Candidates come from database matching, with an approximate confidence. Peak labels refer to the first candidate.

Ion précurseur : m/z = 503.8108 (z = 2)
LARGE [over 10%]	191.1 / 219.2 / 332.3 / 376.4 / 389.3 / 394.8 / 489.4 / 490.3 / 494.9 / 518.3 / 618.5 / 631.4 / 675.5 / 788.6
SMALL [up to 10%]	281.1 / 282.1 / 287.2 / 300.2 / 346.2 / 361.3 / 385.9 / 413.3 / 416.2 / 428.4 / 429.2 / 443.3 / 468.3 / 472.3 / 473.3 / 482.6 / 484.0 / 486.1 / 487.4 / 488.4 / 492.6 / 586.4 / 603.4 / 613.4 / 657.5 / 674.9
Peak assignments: 376.4 is y1; 489.4 is y2; 618.5 is y3; 675.5 is y4; 788.6 is y5; 394.8 is y5^2; 468.3 is y6^2; 219.2 is b2; 332.3 is b3; 389.3 is b4; 518.3 is b5; 631.4 is b6; 472.3 is y2-NH3; 657.5 is y4-H2O; 613.4 is b6-H2O; 191.1 is a2; 361.3 is a4; 603.4 is a6; 494.9 is parent-H2O^2; 490.3 is y2+i
Proposed sequence: AFLGELK(tmt)
Reliability: 99%
Error: +0.9 ppm | Matched intensity: 87% | Bonds covered: 6 of 6 | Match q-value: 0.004 | Observed mass: 1005.607 Da | Residues whose order the peaks leave open: none

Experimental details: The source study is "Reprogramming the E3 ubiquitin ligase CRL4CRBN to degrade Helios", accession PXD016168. Species of origin: Homo sapiens. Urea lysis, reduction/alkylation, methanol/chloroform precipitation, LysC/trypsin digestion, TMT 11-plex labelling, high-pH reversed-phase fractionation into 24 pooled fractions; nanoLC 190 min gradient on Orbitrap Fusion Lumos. Conditions of this sample: run type: fraction series; strain: Jurkat; material: cells; health: T-cell acute lymphoblastic leukemia cell line; time: 4 hours; tmt channels: vehicle (DMSO) x3, ALV1 1 µM, ALV2 1 µM; fraction: 12. Protease: trypsin. Measured on Orbitrap Fusion Lumos (CID). Low-resolution MS/MS; allow 0.5 m/z on fragment masses.